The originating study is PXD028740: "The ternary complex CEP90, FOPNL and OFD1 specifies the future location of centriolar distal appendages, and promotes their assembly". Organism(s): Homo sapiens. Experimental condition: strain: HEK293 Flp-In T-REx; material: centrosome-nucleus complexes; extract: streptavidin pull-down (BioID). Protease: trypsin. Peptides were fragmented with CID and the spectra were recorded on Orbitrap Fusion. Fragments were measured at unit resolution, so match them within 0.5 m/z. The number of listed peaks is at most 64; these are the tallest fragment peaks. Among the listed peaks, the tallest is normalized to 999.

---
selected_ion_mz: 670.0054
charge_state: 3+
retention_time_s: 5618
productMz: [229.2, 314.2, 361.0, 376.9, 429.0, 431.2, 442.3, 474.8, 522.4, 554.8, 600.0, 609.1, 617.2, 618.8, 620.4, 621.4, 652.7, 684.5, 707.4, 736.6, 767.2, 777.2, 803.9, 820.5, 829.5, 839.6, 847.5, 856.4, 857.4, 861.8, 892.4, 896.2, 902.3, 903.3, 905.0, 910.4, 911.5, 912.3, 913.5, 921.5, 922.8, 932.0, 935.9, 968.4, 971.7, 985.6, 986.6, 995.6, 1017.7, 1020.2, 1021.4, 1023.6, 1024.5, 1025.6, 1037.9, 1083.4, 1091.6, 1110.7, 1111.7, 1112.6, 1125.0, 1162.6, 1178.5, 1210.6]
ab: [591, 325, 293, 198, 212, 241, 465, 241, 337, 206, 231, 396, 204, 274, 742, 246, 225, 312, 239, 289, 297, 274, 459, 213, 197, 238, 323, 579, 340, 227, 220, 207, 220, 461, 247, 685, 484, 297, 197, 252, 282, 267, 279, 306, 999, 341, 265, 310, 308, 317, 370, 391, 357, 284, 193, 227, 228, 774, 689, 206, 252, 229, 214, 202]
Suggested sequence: GFSDKLDFLEGDQKPLAQ
ID confidence: 80%
Could also be: other (20%)
Measured neutral mass: 2006.994 Da
Ions assigned: 684.5 y6, 856.4 y8 +GD, 429.0 y8++, 985.6 y9 +E, 910.4 b8, 1023.6 b9 +L, 839.6 b15++, 896.2 b16++ +L, 892.4 b8-H2O, 857.4 y8 M+1, 911.5 b8 M+1, 986.6 y9 M+1